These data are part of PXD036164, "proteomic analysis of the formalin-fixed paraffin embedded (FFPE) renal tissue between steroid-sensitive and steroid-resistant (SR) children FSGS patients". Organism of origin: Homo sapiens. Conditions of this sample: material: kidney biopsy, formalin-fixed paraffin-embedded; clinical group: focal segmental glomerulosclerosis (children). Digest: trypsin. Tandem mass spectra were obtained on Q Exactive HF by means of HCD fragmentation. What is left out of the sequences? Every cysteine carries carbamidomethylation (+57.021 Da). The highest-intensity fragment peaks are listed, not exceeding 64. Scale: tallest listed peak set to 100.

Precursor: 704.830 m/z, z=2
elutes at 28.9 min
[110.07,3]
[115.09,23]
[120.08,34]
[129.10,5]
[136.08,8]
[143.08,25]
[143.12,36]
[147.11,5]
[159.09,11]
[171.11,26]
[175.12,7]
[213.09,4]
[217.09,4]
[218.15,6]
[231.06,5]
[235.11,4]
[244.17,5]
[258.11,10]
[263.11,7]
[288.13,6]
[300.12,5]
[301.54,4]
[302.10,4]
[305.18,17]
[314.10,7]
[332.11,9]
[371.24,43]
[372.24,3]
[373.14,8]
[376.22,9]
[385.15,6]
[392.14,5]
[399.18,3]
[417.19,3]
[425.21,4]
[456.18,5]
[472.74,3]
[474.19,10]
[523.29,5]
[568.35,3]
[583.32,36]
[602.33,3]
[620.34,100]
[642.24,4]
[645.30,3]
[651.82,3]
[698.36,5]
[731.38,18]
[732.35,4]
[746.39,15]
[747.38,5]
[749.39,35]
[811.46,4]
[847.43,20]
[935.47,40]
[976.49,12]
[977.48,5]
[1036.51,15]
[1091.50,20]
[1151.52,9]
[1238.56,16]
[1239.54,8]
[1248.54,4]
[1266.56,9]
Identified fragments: nothing assigned
Best hit: unidentified